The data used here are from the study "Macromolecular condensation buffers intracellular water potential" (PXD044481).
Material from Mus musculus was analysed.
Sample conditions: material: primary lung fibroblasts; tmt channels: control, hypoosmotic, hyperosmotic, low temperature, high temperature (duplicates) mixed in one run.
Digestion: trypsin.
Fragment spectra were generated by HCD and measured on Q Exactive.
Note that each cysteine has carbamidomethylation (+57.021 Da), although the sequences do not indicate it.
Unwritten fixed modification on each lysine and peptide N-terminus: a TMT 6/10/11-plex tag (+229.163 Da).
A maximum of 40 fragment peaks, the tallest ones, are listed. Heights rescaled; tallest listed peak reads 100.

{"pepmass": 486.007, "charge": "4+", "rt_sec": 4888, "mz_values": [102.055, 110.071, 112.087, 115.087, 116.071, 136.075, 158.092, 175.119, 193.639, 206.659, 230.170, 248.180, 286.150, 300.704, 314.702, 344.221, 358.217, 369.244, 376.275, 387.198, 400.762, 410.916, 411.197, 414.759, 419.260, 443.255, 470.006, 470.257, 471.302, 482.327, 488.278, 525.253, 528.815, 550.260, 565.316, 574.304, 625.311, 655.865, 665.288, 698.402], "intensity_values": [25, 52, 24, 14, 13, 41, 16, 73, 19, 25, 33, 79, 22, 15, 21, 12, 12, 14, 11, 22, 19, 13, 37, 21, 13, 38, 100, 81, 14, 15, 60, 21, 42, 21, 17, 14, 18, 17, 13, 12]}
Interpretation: RIESLIDRDYM(ox)ER (prob. 99%)
Modifications: oxidation on M11
Elemental formula: C79[13C]4H138N23[15N]O27S
Matched intensity: 60%
Backbone bonds with an ion: 8 of 12
Residues the ladder does not order: I2-E3, R8-D9, Y10-E12
Ion assignments:
- imm. E, 102.055
- imm. R-NH3, 112.087
- imm. Y, 136.075
- y1-NH3, 158.092
- y1, 175.119
- b1²⁺, 193.639
- cleaved tag, 230.170
- y2-H2O, 286.150
- b3²⁺, 314.702
- b4²⁺, 358.217
- y3-CH4SO, 387.198
- b5²⁺, 414.759
- b9³⁺, 443.255
- precursor-CH4SO⁴⁺, 470.006
- precursor-CH4SO⁴⁺ isotope, 470.257
- b6²⁺, 471.302
- b2-NH3, 482.327
- b7²⁺, 528.815
- y4-CH4SO, 550.260
- b9-NH3²⁺, 655.865
- y5-CH4SO, 665.288
- b4-NH3, 698.402